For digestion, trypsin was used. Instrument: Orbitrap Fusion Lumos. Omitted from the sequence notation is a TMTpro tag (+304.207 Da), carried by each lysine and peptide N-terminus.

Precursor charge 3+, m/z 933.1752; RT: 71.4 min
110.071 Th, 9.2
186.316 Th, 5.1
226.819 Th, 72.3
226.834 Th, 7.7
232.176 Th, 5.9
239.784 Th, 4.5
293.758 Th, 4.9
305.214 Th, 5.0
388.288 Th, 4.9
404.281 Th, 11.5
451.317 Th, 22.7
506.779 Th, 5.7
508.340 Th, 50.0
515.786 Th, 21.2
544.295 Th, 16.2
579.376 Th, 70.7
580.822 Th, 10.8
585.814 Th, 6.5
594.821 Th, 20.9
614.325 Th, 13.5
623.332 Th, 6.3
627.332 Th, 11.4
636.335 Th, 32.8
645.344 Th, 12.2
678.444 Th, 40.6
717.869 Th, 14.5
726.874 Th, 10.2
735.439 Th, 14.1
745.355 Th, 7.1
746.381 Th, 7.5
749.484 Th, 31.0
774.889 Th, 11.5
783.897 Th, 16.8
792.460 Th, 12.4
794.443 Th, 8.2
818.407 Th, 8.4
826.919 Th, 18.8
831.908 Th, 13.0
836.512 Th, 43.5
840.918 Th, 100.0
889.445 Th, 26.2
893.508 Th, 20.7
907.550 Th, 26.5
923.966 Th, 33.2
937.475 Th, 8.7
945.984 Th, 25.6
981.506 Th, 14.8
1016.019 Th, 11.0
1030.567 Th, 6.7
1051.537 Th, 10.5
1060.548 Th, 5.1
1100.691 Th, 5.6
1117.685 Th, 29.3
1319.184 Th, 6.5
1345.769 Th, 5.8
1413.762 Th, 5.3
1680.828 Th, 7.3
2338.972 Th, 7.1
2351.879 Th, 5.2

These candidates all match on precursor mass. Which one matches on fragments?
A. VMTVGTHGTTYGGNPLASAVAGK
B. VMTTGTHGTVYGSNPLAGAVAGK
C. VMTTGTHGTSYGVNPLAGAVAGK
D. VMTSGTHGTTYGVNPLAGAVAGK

Selected: A, VMTVGTHGTTYGGNPLASAVAGK.

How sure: 0.99
Peak labels:
110.071,immonium H
305.214,intact tag
404.281,b1
451.317,y1
506.779,b7-H2O++
508.340,y2
515.786,b7++
544.295,b8++
579.376,y3
585.814,b9-H2O++
594.821,b9++
636.335,b10-H2O++
645.344,b10++
678.444,y4
717.869,b11-H2O++
726.874,b11++
735.439,b4
746.381,b12-H2O++
749.484,y5
774.889,b13-H2O++
783.897,b13++
792.460,b5
831.908,b14-H2O++
836.512,y6
840.918,b14++
889.445,b15++
893.508,b6
907.550,y7
937.475,b16-NH3++
945.984,b16++
981.506,b17++
1016.019,b18-H2O++
1030.567,b7
1051.537,b19-H2O++
1060.548,b19++
1117.685,y9
1345.769,y12
1680.828,b14